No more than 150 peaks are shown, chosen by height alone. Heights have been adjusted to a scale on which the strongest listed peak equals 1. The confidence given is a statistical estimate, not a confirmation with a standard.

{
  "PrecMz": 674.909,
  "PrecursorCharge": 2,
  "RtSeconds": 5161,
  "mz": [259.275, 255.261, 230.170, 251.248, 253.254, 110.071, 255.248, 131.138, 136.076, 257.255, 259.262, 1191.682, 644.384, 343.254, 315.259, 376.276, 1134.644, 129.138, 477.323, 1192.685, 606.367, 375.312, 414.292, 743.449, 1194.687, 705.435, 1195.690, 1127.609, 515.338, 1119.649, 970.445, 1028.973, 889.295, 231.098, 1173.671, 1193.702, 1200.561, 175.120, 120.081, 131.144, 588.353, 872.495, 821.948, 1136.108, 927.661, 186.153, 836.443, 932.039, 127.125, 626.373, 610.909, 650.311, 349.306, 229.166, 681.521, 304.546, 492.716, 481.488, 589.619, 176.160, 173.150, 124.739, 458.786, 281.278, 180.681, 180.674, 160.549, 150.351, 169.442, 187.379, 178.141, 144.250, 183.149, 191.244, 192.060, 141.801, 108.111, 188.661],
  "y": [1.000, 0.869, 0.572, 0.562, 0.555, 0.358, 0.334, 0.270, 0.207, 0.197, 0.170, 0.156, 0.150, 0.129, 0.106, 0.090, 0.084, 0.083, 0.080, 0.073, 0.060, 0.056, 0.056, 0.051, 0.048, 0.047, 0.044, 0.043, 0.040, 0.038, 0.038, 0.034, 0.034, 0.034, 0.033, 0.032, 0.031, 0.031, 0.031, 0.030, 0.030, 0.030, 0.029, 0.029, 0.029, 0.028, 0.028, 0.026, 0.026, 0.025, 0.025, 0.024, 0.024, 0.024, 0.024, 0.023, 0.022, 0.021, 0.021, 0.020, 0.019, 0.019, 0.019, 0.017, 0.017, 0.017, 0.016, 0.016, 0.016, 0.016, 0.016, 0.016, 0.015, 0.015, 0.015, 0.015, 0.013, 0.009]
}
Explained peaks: y1 +K[TMT6plex] (376.276), y2 +T (477.323), y3 +E (606.367), y4 +V (705.435), b1 +[TMT6plex]-L (343.254), b2 +A (414.292), b3 +T (515.338), b4 +E (644.384), b5 +V (743.449), b6 +E (872.495), y3-H2O (588.353), b4-H2O (626.373), a1 (315.259), cleaved tag (230.170), reporter (127.125), reporter (129.138), reporter (131.138), reporter (131.144)
Likeliest peptide: [TMT6plex]-LATEVETK[TMT6plex] - 0.90
PTMs: a TMT 6/10/11-plex tag on the N-terminus and a TMT 6/10/11-plex tag on K8; Elemental formula: C54[13C]8H107N11[15N]2O19; Theoretical neutral mass: 1347.8015 Da; Share of listed intensity explained: 25%; Cleavages seen: 7 of 7; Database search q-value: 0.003; Protein's organism: Mytilus galloprovincialis; Neutral mass: 1347.803 Da

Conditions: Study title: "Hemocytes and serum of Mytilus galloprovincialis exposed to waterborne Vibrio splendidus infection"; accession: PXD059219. Source species: Mytilus galloprovincialis. Mediterranean mussels were challenged with waterborne Vibrio splendidus for 24 hours and hemolymph proteomes were compared with unchallenged controls. Hemocytes and serum were analysed separately, each as a TMT 10-plex of 5 control and 5 infected pools, fractionated into 8 high-pH fractions. Proteins were subjected to digestion with trypsin. Instrument = LTQ Orbitrap Elite.